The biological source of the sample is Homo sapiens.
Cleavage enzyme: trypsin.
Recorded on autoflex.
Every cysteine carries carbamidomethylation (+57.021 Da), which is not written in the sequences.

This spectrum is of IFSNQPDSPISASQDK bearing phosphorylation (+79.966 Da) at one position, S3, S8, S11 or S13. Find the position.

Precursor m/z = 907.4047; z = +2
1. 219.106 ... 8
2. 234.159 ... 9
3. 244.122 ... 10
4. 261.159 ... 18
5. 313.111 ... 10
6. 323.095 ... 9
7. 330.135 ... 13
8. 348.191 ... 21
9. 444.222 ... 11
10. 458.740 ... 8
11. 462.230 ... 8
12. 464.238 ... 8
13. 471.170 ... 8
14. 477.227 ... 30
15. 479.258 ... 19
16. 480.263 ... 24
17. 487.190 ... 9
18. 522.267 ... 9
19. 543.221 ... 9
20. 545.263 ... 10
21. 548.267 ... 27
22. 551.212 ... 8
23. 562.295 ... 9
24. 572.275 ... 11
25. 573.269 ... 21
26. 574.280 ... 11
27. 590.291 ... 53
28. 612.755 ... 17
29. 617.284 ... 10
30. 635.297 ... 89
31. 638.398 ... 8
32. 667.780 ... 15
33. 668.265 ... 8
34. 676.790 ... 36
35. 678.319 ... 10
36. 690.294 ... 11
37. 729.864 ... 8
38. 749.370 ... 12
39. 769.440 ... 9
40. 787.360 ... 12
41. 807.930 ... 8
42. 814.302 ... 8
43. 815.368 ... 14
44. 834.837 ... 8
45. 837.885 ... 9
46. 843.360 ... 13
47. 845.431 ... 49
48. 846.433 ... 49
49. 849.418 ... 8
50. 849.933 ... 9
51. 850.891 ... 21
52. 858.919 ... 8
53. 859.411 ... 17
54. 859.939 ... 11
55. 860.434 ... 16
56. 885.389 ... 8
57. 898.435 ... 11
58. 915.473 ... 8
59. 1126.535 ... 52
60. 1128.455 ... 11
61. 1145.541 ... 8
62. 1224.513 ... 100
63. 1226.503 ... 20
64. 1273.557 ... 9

S8 carries the modification: IFSNQPDS[Phospho]PISASQDK. Ion(s) y(6) at 635.297 and y(8) at 845.431: match for S8, no match for S11. Looking at b(5) at 590.291, y(12) 2+ at 676.790 and y(11) at 1224.513, the match is with S8, not with S3. Compatible with y(4) at 477.227, y(6) at 635.297 and y(8) at 845.431: S8. Not compatible: S13.

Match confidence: firm, 99%
Ions assigned: 261.159 = b(2); 348.191 = b(3); 444.222 = b(4)-H2O; 462.230 = b(4); 477.227 = y(4); 548.267 = y(5); 562.295 = a(5); 572.275 = b(5)-H2O; 573.269 = b(5)-NH3; 590.291 = b(5); 612.755 = y(11) 2+; 617.284 = y(6)-H2O; 635.297 = y(6); 667.780 = y(12)-H2O 2+; 668.265 = y(12)-NH3 2+; 676.790 = y(12) 2+; 845.431 = y(8); 846.433 = y(8) 13C; 1126.535 = y(11)-H3PO4; 1224.513 = y(11)